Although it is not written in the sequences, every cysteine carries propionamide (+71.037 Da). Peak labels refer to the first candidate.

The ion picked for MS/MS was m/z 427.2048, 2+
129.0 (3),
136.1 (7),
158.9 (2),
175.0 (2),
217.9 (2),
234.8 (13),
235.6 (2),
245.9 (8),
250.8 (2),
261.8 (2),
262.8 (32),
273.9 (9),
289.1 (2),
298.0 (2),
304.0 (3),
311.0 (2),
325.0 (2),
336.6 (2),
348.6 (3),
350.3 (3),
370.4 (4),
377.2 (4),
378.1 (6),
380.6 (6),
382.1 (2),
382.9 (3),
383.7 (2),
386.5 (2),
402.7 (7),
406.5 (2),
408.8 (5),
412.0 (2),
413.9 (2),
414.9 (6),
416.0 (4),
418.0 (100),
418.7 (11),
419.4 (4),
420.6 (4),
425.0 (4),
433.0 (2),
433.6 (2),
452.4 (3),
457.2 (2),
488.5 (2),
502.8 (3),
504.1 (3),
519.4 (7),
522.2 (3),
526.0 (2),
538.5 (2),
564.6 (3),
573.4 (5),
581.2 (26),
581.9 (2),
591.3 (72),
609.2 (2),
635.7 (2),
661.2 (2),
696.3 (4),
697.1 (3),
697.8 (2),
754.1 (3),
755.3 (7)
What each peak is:
y2: 304.0
y4: 504.1
y5: 591.3
b2: 262.8
b3: 350.3
precursor-18^2+: 418.0
immonium Y: 136.1
Match: VYSAEER
Match confidence: high
PTMs: none
Theoretical neutral mass: 852.3977 Da
Precursor error: -3.2 ppm
Bond coverage: 3 of 6
Organism: Desulfovibrio falkowii
Precursor neutral mass: 852.395 Da
Order not shown by the fragments: V1-Y2, A4-E5, E6-R7

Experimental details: The biological material was derived from Desulfovibrio falkowii. Sample details: strain: G11 (DSM 7057); material: cells; medium: heterotrophic (acetate/H2/CO2/sulphate); time: late exponential phase. Enzyme used for proteolysis: trypsin. For these measurements the instrument was LTQ Orbitrap and fragmentation was done by CID. Low-resolution MS/MS; allow 0.5 m/z on fragment masses.